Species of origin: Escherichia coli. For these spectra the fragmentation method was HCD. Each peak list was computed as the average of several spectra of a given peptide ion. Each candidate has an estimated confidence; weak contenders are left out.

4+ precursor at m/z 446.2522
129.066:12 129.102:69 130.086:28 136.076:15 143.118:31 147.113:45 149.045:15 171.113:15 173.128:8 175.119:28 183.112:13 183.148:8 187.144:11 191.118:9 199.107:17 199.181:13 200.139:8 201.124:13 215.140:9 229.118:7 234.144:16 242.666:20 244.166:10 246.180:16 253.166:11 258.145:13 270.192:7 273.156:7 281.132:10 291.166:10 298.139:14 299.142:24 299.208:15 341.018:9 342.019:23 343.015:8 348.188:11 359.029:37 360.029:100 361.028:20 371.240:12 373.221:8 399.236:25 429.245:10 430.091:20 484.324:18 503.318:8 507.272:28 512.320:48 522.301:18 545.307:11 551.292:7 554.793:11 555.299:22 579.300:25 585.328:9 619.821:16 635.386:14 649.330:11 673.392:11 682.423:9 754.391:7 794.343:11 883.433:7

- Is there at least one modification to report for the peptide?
  Modifications to report: none.

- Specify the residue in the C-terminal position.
  The residue is lysine (K).

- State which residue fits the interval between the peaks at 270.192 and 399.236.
  The distance between the peaks is 129.044, which fits the residue mass of glutamate (E), 129.043.

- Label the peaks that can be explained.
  {"147.113": "y1 +K", "507.272": "y8^2+", "579.300": "y10^2+ +GS", "270.192": "b2 +LR", "399.236": "b3 +E", "512.320": "b4 +L", "682.423": "b6 +LG", "129.102": "y1-18", "130.086": "y1-17", "258.145": "y2-17", "253.166": "b2-17", "191.118": "b3-18^2+", "371.240": "a3", "484.324": "a4"}

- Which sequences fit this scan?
  LRELLGSPLRQDEQK
Chance of being right: 0.99